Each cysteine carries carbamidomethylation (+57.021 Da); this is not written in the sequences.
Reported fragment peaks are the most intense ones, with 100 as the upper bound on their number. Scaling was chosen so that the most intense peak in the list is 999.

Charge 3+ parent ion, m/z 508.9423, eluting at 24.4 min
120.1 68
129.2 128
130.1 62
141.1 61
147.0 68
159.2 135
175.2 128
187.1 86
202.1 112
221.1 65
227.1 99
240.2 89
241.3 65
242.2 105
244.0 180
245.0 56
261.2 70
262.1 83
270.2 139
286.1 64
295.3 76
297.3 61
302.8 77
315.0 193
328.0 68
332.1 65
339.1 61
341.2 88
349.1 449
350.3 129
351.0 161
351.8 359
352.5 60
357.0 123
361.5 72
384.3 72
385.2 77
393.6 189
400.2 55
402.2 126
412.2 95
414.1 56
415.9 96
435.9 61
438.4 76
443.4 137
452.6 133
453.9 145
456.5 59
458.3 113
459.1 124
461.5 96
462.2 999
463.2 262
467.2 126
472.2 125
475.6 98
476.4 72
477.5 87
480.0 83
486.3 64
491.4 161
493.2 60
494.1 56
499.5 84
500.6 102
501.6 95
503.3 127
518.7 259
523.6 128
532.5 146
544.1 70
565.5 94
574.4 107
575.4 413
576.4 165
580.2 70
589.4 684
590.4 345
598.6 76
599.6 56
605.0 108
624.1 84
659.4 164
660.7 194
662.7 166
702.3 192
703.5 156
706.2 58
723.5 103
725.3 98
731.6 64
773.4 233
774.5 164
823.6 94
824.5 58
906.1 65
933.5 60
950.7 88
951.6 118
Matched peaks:
mz,ion
175.2,y1+
262.1,y2+
349.1,y3+
462.2,y4+
575.4,y5+
823.6,y7+
412.2,y7++
598.6,y10++
662.7,y11++
202.1,b2+
486.3,b4+
702.3,b6+
351.8,b6++
402.2,b7++
532.5,b9++
332.1,y3-NH3+
120.1,imm F
350.3,y3+ M+1
463.2,y4+ M+1
576.4,y5+ M+1
824.5,y7+ M+1
Best hit: SNKRTDTFILSSR (confidence 99%)
Modifications: none; Molecular formula: C64H109N21O22; Theoretical neutral mass: 1523.8056 Da; Precursor error: -0.3 ppm; Backbone bonds with an ion: 10 of 12; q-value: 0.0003; Protein match: Large ribosomal subunit protein uL2 (rplB, A9W4Q4); Order not shown by the fragments: S1-N2, T5-D6

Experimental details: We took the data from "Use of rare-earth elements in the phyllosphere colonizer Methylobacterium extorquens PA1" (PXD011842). Sampled organism(s): Methylorubrum extorquens PA1. Experimental condition: strain: PA1; material: bacterial cells. The enzyme used for digestion was trypsin. The mass spectrometer used was Orbitrap Fusion, with HCD as the fragmentation method. Fragment masses are of low resolution, good to about 0.5 m/z.